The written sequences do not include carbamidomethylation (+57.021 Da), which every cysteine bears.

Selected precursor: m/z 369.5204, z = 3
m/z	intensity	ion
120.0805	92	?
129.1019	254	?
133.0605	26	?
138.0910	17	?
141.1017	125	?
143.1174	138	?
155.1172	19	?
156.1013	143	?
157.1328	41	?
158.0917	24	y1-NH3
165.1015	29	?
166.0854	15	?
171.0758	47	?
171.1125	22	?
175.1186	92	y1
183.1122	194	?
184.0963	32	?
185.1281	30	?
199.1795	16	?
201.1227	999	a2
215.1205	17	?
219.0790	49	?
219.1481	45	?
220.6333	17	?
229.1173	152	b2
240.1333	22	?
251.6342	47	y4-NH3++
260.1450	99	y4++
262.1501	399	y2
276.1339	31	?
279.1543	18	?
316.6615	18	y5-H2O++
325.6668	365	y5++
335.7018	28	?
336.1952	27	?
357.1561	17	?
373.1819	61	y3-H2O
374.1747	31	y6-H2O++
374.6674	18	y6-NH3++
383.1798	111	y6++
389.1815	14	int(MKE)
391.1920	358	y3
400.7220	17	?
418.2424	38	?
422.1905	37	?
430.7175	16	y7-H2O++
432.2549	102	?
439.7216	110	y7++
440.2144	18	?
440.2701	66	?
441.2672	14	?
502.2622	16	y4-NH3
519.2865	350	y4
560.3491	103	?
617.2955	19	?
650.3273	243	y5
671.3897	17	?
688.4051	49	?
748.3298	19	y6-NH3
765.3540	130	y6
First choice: DILDMKESR 0.99
Mods: none | Elemental formula: C45H79N13O17S | Theoretical neutral mass: 1105.5438 Da | Precursor mass error: -4.0 ppm | Explained intensity: 65% | Bonds covered: 7 of 8 | Source protein: CST complex subunit STN1 (STN1, Q9H668) | Location: 33-41 | Species: Homo sapiens | Precursor neutral mass: 1105.539 Da | Order not fixed by the main ion series: D1-I2

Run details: The biological source of the sample is Homo sapiens. The digest was prepared with trypsin. Tandem mass spectra were obtained by HCD.